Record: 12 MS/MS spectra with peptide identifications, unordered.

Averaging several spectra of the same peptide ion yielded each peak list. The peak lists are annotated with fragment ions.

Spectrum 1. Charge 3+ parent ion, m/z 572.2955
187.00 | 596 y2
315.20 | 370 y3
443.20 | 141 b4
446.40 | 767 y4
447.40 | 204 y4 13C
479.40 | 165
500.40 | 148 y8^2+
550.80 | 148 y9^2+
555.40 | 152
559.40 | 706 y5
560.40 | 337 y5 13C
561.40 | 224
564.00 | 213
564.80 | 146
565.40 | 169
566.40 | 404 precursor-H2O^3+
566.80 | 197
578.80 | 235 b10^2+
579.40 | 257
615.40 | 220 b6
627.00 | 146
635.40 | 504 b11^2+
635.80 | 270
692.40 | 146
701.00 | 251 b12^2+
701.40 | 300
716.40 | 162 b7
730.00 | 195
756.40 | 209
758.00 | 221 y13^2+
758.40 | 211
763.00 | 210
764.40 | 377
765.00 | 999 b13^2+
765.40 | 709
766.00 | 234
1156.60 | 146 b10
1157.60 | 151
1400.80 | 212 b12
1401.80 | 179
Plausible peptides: {"SLIETATYNYIMKPA": "99%"}
Order taken from the database: S1-L2, I3-E4, T5-A6, Y8-Y10, P14-A15

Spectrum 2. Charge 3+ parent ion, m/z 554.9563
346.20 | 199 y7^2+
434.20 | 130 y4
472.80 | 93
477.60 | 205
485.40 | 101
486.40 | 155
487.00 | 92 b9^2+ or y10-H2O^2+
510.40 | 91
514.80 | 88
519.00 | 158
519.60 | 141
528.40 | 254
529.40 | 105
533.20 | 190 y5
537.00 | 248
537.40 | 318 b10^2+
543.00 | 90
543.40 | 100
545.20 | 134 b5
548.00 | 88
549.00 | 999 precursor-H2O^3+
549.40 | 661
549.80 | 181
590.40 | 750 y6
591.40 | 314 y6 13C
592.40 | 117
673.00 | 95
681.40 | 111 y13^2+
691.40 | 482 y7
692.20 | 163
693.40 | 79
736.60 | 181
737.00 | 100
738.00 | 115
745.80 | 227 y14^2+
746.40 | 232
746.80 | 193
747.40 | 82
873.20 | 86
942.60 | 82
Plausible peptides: {"TAEQDKLSVTGVEASK": "99%"}
Order taken from the database: T1-A2, Q4-D5, K6-V9, E13-K16

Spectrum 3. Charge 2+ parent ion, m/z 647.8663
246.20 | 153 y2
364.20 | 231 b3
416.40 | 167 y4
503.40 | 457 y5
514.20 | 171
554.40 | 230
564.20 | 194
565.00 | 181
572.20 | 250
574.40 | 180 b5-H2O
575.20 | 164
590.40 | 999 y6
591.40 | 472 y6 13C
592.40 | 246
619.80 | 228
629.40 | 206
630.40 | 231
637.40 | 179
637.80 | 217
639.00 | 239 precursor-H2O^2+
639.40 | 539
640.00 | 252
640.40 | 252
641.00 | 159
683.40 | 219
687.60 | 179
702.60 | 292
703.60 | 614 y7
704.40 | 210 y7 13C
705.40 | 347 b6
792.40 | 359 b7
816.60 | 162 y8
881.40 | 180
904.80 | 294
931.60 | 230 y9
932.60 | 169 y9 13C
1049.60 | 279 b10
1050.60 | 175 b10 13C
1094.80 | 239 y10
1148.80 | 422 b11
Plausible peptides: {"SLYDLLSSAVVK": "99%"}
Order taken from the database: S1-L2, A9-V10

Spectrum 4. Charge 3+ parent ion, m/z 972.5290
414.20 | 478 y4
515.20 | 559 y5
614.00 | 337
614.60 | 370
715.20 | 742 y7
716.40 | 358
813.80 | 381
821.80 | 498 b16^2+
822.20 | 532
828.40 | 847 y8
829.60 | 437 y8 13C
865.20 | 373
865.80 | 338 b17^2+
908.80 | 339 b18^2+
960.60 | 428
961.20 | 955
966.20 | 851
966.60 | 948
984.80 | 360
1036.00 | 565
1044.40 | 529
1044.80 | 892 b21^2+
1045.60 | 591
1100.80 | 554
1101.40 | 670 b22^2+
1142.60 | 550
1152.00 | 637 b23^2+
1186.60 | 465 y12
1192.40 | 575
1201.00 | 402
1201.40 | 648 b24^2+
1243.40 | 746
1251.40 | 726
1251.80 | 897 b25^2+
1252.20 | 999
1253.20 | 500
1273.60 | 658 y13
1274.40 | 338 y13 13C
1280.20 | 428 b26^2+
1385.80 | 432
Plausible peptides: {"YRVPVGVDPASITSSLSSDGVLTVTGPLK": "90%"}
Order taken from the database: Y1-L16, D19-V21, P27-K29

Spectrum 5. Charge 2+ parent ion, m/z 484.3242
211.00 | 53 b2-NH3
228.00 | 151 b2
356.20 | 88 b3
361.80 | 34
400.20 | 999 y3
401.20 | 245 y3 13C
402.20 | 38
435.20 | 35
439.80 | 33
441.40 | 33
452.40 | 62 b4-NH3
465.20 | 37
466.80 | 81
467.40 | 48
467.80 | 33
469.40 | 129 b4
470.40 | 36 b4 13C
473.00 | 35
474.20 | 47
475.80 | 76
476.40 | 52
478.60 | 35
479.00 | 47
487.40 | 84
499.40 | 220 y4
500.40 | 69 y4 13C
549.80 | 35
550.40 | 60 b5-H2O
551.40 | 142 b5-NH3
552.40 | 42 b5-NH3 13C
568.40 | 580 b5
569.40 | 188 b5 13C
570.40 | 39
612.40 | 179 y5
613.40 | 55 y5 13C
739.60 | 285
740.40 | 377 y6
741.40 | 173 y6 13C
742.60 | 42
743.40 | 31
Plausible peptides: {"VKKLVPQR": "99%"}
Order taken from the database: V1-K2, P6-R8

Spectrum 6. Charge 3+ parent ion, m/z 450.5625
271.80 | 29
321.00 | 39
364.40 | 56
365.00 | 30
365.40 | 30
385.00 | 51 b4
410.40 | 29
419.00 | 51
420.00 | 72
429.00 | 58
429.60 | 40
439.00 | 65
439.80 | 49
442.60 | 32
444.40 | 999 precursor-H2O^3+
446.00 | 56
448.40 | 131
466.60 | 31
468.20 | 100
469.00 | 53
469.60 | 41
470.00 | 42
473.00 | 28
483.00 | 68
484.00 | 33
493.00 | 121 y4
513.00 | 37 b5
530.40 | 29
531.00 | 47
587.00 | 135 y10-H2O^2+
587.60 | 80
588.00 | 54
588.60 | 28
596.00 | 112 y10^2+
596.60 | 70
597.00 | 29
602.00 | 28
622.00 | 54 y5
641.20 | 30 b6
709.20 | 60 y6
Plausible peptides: {"SALLQQSESQMK": "99%"}
Organism: Danio rerio; Order taken from the database: S1-A2, S9-K12

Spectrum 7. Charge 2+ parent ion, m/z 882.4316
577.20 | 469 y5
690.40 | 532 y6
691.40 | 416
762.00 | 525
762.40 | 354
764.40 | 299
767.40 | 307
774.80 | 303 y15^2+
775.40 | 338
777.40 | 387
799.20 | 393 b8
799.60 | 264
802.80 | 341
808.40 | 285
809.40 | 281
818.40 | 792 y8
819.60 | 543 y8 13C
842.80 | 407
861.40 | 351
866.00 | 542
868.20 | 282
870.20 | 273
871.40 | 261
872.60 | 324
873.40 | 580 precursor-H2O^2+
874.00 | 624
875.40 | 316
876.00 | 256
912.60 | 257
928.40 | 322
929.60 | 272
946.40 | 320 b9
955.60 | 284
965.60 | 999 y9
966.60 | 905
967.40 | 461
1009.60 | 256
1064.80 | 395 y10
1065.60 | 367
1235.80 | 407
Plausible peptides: {"SQQADGLVFGALTEDGR": "90%"}
Order taken from the database: S1-Q2, Q3-L7, G10-A11, T13-R17

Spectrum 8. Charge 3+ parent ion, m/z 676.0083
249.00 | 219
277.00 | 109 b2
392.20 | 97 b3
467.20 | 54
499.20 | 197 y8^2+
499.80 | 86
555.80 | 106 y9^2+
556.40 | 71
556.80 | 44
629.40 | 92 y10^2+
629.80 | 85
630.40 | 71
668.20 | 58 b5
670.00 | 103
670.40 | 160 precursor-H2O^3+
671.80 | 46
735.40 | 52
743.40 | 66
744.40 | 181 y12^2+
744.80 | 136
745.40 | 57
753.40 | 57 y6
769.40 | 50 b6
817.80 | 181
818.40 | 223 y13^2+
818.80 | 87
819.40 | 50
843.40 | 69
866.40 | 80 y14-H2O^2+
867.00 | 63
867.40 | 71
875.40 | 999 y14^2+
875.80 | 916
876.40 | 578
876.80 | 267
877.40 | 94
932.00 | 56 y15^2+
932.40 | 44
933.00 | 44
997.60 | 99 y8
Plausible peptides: {"YLDFETFLPM[+15.9949]LQHISR": "99%"}
Order taken from the database: P9-M10, L11-R16

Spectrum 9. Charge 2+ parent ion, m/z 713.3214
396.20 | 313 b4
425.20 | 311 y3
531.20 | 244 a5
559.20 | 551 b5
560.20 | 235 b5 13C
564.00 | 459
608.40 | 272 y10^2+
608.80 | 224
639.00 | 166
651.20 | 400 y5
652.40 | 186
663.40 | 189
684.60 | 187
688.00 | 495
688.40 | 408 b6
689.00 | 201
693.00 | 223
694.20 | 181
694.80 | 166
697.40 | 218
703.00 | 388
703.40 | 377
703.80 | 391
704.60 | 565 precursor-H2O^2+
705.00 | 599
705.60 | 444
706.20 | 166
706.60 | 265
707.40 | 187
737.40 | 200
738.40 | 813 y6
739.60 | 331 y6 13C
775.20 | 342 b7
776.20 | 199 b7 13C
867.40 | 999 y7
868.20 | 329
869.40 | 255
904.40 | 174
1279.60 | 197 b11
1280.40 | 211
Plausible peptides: {"Q[-17.0265]VQGYESPEFMK": "99%"}
Order taken from the database: Q1-V2, Q3-G4, P8-E9, F10-M11

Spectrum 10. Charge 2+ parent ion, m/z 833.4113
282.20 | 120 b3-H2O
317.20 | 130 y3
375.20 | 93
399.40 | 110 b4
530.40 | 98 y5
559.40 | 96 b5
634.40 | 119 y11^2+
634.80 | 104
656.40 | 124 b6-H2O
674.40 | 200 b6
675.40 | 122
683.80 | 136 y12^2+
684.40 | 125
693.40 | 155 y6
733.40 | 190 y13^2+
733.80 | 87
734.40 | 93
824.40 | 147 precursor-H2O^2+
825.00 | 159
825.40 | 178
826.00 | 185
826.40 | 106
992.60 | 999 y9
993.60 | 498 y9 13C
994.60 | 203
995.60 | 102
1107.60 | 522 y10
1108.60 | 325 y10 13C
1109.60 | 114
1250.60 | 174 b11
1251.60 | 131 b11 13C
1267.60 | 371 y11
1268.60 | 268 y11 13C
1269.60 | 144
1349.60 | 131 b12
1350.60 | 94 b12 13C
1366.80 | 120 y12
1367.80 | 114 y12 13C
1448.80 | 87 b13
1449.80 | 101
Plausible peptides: {"VTVVC[+57.0215]DPSDYNVVAK": "99%"}
Order taken from the database: V1-T2, P7-D9, A14-K15

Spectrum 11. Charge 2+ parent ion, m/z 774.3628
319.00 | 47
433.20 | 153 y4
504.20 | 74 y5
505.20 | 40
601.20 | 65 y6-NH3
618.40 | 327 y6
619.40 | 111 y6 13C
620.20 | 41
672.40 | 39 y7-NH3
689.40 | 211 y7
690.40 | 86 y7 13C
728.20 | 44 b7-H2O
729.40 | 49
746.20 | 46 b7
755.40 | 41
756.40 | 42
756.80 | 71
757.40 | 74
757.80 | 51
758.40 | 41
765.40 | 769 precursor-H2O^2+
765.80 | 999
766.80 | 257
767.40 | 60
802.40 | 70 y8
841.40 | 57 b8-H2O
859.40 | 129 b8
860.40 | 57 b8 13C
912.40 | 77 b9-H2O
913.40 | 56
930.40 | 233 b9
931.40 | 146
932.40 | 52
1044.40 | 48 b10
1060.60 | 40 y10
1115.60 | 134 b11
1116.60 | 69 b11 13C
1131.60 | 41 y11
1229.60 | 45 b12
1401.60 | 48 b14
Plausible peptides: {"SAEEAEELANANTAK": "99%"}
Order taken from the database: S1-E4, T13-A14

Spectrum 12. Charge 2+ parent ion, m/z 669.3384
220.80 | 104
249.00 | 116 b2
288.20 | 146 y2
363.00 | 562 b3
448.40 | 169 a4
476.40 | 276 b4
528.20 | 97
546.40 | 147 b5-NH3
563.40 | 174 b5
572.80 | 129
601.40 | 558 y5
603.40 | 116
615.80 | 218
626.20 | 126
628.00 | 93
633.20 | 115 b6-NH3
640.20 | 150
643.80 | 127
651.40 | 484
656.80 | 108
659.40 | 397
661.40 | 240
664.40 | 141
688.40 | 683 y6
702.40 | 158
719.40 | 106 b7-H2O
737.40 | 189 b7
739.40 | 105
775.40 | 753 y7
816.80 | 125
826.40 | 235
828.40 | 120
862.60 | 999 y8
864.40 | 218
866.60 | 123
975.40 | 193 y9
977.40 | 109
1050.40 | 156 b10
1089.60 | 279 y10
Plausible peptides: {"TFNISSSPTDLR": "99%"}
Order taken from the database: T1-F2, P8-D10, L11-R12

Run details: Sample source (organism): Danio rerio. The fragmentation method was CID. MS2 resolution: low (0.5 m/z tolerance).